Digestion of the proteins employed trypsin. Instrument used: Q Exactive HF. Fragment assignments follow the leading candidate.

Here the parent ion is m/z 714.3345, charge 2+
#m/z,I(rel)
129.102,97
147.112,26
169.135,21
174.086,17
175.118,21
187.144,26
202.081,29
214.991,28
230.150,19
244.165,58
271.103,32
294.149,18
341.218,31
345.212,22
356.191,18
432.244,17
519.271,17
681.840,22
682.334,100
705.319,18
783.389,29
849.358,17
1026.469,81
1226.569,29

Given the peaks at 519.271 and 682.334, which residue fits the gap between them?
A difference of 163.063 is observed; it matches tyrosine (Y), residue mass 163.063.

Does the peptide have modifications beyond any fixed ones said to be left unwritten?
The answer is no.

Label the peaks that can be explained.
147.112 y1 +K
345.212 y3 +PT
432.244 y4 +S
519.271 y5 +S
682.334 y6 +Y
783.389 y7 +T
1026.469 y9 +NE
1226.569 y11 +SI
202.081 b2 +NS
129.102 y1-H2O
230.150 y2-H2O
271.103 b3-H2O
174.086 a2
705.319 prec-H2O^2

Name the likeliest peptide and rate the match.
NSSINETYSSPTK - 99%

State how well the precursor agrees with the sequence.
Theory gives m/z 714.3361; the error is then -2.2 ppm.

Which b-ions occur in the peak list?
b2.